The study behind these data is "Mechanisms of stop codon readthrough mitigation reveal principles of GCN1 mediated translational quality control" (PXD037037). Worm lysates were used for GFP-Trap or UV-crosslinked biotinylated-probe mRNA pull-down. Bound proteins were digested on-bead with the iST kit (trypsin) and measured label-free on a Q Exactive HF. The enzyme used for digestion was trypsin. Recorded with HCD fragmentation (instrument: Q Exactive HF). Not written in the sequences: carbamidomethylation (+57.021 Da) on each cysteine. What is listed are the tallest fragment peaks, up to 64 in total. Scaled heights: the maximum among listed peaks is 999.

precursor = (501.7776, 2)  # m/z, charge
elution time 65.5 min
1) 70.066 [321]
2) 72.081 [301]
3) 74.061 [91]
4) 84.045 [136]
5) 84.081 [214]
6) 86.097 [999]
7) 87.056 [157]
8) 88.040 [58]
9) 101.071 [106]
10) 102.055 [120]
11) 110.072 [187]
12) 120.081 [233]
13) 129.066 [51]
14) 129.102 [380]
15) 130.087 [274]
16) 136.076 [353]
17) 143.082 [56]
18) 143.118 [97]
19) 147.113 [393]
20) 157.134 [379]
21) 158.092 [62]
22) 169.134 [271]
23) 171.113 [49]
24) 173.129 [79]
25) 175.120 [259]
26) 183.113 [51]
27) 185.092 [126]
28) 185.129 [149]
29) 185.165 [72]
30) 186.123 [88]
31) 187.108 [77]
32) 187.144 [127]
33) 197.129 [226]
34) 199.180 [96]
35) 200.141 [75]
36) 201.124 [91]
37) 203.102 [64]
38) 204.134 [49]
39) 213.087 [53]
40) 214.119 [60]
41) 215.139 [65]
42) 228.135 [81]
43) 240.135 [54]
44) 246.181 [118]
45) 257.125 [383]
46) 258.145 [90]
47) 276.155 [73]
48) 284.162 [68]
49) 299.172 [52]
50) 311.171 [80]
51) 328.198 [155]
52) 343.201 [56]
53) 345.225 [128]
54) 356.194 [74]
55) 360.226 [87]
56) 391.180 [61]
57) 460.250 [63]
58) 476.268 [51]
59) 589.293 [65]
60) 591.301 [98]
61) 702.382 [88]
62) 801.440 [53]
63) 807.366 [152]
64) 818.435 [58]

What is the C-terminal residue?
Lysine (K).

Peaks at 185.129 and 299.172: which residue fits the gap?
It works out to 114.043, which fits asparagine (N) (residue mass 114.043).

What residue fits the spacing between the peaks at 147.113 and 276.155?
Subtraction gives 129.042, which matches the residue mass of glutamate (E) (129.043).

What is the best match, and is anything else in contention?
  ALNLTVDEK 0.99

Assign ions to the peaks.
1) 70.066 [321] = none
2) 72.081 [301] = imm V
3) 74.061 [91] = imm T
4) 84.045 [136] = imm E-H2O
5) 84.081 [214] = imm K-NH3
6) 86.097 [999] = imm L/I
7) 87.056 [157] = imm N
8) 88.040 [58] = imm D
9) 101.071 [106] = none
10) 102.055 [120] = imm E
11) 110.072 [187] = none
12) 120.081 [233] = none
13) 129.066 [51] = none
14) 129.102 [380] = y1-H2O
15) 130.087 [274] = y1-NH3
16) 136.076 [353] = none
17) 143.082 [56] = none
18) 143.118 [97] = none
19) 147.113 [393] = y1
20) 157.134 [379] = a2
21) 158.092 [62] = none
22) 169.134 [271] = none
23) 171.113 [49] = none
24) 173.129 [79] = none
25) 175.120 [259] = none
26) 183.113 [51] = none
27) 185.092 [126] = none
28) 185.129 [149] = b2
29) 185.165 [72] = none
30) 186.123 [88] = none
31) 187.108 [77] = none
32) 187.144 [127] = none
33) 197.129 [226] = none
34) 199.180 [96] = none
35) 200.141 [75] = none
36) 201.124 [91] = none
37) 203.102 [64] = none
38) 204.134 [49] = none
39) 213.087 [53] = none
40) 214.119 [60] = none
41) 215.139 [65] = none
42) 228.135 [81] = none
43) 240.135 [54] = none
44) 246.181 [118] = none
45) 257.125 [383] = none
46) 258.145 [90] = y2-H2O
47) 276.155 [73] = y2
48) 284.162 [68] = none
49) 299.172 [52] = b3
50) 311.171 [80] = none
51) 328.198 [155] = none
52) 343.201 [56] = none
53) 345.225 [128] = none
54) 356.194 [74] = none
55) 360.226 [87] = none
56) 391.180 [61] = y3
57) 460.250 [63] = none
58) 476.268 [51] = none
59) 589.293 [65] = none
60) 591.301 [98] = y5
61) 702.382 [88] = none
62) 801.440 [53] = none
63) 807.366 [152] = none
64) 818.435 [58] = y7

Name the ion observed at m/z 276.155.
m/z 276.155 is due to y2, that is, the last 2 residues (EK), charge 1+.

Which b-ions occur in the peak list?
b2 and b3.

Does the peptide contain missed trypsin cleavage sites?
No, none.